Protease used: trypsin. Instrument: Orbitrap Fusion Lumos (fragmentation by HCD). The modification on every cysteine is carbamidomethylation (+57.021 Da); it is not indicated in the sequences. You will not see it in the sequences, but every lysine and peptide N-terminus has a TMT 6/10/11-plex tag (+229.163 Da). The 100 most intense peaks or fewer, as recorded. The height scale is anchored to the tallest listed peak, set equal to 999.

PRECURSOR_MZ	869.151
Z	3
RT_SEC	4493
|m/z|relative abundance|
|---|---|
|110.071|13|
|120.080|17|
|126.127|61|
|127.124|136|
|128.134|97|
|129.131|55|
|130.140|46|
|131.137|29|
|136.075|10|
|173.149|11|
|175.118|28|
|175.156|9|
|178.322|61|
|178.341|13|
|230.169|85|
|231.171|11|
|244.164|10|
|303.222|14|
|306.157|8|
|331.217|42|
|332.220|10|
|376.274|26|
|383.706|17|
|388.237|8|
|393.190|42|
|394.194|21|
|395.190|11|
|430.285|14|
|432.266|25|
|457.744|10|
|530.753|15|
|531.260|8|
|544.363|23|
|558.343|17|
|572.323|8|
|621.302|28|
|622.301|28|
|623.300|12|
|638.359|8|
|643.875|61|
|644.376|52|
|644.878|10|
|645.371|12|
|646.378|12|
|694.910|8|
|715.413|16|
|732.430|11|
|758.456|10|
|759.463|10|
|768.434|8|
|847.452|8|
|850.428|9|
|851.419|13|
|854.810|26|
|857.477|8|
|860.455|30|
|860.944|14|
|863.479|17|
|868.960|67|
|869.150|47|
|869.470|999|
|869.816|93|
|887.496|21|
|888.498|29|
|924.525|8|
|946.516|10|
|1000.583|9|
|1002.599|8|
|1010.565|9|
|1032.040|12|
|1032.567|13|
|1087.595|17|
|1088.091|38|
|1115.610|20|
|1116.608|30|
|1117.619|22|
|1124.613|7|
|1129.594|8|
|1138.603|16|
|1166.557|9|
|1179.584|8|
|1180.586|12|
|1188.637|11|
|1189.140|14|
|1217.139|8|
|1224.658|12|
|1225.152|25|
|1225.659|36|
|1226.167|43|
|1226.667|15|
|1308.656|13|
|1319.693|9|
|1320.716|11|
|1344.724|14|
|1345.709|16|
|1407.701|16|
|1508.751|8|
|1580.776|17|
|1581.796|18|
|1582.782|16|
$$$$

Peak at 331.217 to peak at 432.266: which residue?
Spacing 101.049 -> threonine (T), residue mass 101.048.

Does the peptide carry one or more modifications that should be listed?
No, nothing to report.

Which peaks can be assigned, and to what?
y1+ 376.274; y3+ 544.363; y5+ 732.430; y10++ 643.875; y19++ 1087.595; b1+ 331.217; b2+ 432.266; b5+ 715.413; b11+ 1319.693; b20++ 1115.610; y2-NH3+ 430.285; y20-NH3++ 1129.594; a1+ 303.222; p-NH3+++ 863.479; p+++ 869.150; immonium F 120.080; cleaved tag 230.169; reporter ion 126.127; reporter ion 127.124; reporter ion 128.134; reporter ion 129.131; reporter ion 130.140; reporter ion 131.137; cleaved tag iso1 231.171; b1+ iso1 332.220; y10++ iso1 644.376; y10++ iso2 644.878; y19++ iso1 1088.091

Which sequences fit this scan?
TTPSVVAFTADGERLVGMPAK, 0.99
Likely interfering peptide: TVQSLEIDLDSMR [z=2] - y1+ 175.118; y2+ 306.157; y3+ 393.190; b3+ 558.343; y5+ 621.302; b4+ 645.371; b5+ 758.456; b6+ 887.496; b7+ 1000.583